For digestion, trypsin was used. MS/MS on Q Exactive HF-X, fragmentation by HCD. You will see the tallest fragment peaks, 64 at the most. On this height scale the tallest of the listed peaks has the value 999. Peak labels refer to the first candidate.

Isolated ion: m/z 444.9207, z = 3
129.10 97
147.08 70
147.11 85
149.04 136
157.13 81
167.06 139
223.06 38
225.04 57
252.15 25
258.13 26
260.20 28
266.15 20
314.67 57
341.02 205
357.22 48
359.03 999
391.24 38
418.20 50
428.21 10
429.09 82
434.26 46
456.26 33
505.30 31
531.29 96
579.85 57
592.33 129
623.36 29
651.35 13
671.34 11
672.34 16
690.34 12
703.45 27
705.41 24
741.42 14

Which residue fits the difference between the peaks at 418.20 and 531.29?
Observed 113.09, residue mass 113.08, matched to leucine or isoleucine (L/I).

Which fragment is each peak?
147.11 y(1)+; 260.20 y(2)+; 434.26 y(4)+; 505.30 y(5)+; 592.33 y(6)+; 705.41 y(7)+; 579.85 y(11)++; 623.36 y(12)++; 418.20 b(4)+; 531.29 b(5)+; 266.15 b(5)++; 314.67 b(6)++; 741.42 b(7)+; 129.10 y(1)-H2O+; 147.08 a(2)+

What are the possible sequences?
SSSRLPLSASSLK
Estimated probability: 99%

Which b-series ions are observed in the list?
b4, b5, b6 and b7.

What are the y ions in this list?
y1, y2, y4, y5, y6, y7, y11 and y12.